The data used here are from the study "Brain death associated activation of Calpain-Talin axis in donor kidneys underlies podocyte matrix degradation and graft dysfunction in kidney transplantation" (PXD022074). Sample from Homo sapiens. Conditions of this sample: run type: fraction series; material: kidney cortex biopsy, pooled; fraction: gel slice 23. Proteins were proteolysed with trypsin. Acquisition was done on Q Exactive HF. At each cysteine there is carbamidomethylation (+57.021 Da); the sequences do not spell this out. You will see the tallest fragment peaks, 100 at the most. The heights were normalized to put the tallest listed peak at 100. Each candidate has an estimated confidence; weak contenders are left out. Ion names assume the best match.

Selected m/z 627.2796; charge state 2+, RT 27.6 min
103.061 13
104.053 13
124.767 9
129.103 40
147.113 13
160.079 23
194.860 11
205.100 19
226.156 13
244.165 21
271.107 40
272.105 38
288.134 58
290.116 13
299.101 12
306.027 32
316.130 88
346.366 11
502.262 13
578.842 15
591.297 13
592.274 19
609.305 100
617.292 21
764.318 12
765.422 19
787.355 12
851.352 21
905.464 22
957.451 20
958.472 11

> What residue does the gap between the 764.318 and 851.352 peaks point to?
Between the peaks lies a gap of 87.034, matching serine (S), for which the residue mass is 87.032.

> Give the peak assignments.
147.113 y1, 244.165 y2, 502.262 y6, 617.292 y7, 764.318 y8, 851.352 y9, 290.116 b3, 129.103 y1-H2O, 226.156 y2-H2O, 787.355 y9-CH4SO, 272.105 b3-H2O, 205.100 a2, 104.053 immonium M

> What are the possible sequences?
  MTGLSM[Oxidation]DGGGSPK, 99%

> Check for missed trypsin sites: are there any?
There are none.

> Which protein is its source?
Sodium/potassium-transporting ATPase subunit gamma (FXYD2, P54710), residues 1 to 13.

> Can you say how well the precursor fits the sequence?
Taking 627.2787 as the calculated m/z, the error equals +1.5 ppm.